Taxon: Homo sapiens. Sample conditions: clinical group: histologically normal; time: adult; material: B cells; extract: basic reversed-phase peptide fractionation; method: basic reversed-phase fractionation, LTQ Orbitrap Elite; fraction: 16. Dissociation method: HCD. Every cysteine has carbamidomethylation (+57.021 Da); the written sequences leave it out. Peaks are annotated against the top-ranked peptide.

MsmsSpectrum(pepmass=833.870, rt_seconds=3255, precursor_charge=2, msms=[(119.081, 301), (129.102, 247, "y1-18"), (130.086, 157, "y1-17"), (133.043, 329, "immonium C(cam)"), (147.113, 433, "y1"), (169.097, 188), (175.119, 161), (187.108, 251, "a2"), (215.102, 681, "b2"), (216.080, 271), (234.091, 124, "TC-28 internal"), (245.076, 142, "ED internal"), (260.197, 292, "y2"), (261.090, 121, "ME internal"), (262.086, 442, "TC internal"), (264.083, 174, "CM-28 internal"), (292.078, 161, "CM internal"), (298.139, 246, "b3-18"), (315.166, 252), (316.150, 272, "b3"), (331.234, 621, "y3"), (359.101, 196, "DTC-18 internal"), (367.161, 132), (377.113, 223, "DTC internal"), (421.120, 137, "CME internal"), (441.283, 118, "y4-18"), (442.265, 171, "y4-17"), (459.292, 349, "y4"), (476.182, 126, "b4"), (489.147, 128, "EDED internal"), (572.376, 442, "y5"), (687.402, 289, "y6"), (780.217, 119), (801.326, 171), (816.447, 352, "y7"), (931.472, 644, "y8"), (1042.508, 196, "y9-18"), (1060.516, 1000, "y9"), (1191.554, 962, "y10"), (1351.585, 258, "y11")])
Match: VDTCMEDEDLQALK
Conf.: high, 99%
Modifications: only the fixed ones
Chemical formula: C67H111N17O28S2
Monoisotopic mass: 1665.7226 Da
Matched intensity: 87%
Cleavages seen: 12 of 13
Taxon: Homo sapiens
Stretches of unproven order: V1-D2